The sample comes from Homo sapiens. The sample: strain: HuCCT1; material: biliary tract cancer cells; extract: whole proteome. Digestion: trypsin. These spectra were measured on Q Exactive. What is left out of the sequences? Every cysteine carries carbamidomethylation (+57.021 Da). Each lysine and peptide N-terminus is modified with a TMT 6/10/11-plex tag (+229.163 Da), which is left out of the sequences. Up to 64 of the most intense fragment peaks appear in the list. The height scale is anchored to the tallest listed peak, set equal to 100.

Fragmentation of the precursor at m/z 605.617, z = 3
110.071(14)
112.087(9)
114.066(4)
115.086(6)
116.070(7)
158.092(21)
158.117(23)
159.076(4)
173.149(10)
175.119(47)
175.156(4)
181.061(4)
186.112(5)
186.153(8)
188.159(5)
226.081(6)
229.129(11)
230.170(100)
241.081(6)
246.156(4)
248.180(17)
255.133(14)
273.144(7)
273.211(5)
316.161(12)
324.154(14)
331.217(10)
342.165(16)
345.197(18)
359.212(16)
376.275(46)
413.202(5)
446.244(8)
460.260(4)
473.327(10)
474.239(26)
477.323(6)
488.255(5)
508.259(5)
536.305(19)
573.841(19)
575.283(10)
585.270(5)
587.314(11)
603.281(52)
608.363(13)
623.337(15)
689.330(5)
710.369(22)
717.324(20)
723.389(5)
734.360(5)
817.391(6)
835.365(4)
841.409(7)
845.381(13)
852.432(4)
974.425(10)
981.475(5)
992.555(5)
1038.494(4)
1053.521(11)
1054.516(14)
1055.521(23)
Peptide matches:
1. DEENQEMSSCK: 0.99
Modifications: only the fixed ones; Theoretical neutral mass: 1813.8228 Da; Bonds covered: 10 of 10; Species: Homo sapiens; Precursor neutral mass: 1813.829 Da
Fragment ions:
m/z 230.170: tag ion
m/z 345.197: b1
m/z 376.275: y1
m/z 446.244: a2
m/z 474.239: b2
m/z 536.305: y2
m/z 575.283: a3
m/z 585.270: b3-H2O
m/z 603.281: b3
m/z 623.337: y3
m/z 689.330: a4
m/z 710.369: y4
m/z 717.324: b4
m/z 817.391: a5
m/z 841.409: y5
m/z 845.381: b5
m/z 974.425: b6